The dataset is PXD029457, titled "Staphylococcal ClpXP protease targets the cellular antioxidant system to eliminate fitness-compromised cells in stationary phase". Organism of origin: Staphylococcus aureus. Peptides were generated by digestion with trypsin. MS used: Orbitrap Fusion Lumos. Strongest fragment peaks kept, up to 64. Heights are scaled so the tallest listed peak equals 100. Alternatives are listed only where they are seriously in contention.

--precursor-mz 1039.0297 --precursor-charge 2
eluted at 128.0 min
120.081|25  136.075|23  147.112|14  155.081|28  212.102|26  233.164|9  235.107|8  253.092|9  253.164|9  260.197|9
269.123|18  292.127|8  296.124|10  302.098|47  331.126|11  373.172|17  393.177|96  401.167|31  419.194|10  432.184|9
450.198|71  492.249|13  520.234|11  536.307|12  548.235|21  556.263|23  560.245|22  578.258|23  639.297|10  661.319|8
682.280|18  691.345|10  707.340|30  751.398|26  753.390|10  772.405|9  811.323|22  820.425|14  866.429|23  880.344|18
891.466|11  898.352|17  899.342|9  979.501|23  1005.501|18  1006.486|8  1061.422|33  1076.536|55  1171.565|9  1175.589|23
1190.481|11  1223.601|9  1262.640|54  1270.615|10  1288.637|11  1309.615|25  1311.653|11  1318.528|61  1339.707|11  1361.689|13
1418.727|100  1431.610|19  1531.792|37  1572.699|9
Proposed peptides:
* VVGDFPIETDTIVIGAGPGGY (prob. 0.90)
Bond coverage: 5 of 20
Peaks accounted for: 393.177 is y4 | 450.198 is y5 | 120.081 is imm(F) | 578.258 is y7 | 136.075 is imm(Y) | 691.345 is y8 | 296.124 is y3